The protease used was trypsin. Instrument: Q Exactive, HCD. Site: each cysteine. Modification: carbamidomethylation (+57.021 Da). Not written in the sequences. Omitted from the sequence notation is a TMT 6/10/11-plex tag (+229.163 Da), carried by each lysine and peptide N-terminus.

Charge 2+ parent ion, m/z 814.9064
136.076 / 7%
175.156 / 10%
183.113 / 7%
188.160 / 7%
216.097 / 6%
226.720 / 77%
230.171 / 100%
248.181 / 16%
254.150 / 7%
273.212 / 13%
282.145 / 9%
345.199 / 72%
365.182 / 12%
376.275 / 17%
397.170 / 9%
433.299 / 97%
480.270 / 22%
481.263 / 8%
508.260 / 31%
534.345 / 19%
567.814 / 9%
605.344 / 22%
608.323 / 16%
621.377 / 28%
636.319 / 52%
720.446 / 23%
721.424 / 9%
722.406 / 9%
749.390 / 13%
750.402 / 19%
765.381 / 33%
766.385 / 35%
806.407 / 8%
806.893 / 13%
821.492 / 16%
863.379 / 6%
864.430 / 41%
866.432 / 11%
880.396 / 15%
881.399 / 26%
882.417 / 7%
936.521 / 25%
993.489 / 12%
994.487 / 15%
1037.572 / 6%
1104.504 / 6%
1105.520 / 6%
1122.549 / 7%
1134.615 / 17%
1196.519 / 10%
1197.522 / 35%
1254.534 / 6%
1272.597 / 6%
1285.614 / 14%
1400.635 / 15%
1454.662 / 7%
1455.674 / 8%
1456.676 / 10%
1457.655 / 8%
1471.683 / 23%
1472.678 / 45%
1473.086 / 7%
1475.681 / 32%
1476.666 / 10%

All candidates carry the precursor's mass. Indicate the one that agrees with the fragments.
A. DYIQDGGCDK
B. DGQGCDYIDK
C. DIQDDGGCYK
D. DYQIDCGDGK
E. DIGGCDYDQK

Answer D: DYQIDCGDGK.

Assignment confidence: 90%
Labelled peaks: 230.171: cleaved tag | 433.299: y2+ | 345.199: b1+ | 636.319: b3+ | 864.430: b5+ | 765.381: y5+ | 508.260: b2+ | 480.270: a2+ | 605.344: y4+ | 376.275: y1+ | 608.323: a3+ | 880.396: y6+ | 994.487: y7+ isotope | 749.390: b4+ | 993.489: y7+ | 1196.519: b8+ | 806.407: p-NH3++ | 136.076: Imm-Y | 863.379: y6-NH3+ | 1105.520: y8-NH3+ isotope | 1104.504: y8-NH3+